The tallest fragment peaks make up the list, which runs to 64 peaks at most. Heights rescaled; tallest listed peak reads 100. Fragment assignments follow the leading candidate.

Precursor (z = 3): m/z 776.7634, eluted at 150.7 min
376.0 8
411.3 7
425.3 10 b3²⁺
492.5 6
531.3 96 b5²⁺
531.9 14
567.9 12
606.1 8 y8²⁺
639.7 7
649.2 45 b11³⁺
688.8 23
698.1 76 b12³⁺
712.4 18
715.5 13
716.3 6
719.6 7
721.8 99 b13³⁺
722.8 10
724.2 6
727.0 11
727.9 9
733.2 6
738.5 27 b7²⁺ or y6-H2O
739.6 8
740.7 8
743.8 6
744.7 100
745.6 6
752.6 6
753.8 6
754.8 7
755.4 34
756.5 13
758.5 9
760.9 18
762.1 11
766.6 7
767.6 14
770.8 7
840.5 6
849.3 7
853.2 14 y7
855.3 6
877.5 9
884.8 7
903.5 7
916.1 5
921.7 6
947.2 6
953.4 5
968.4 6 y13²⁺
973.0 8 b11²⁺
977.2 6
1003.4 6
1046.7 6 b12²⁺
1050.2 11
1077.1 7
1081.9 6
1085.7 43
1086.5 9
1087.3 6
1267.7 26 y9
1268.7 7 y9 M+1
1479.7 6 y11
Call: (tmt)-YK(tmt)VPDGK(tmt)PENEFAF (prob. 0.99)
Mods: a TMT 6/10/11-plex tag on the N-terminus, a TMT 6/10/11-plex tag on K2 and a TMT 6/10/11-plex tag on K7
Formula: C101[13C]12H169N20[15N]3O29
Monoisotopic mass: 2327.2770 Da
Cleavages seen: 8 of 13
Protein's organism: Rattus norvegicus
Specificity: one end was not made by the enzyme

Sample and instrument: Sample: Rattus norvegicus. Experimental condition: strain: Han Wistar (RjHan:WI); time: 12 weeks on diet; diet: CDAA and CSAA animals mixed in one TMT plex. The sample was digested using trypsin. Instrument: Orbitrap Fusion Lumos; fragmentation: CID. Fragment tolerance: 0.5 m/z.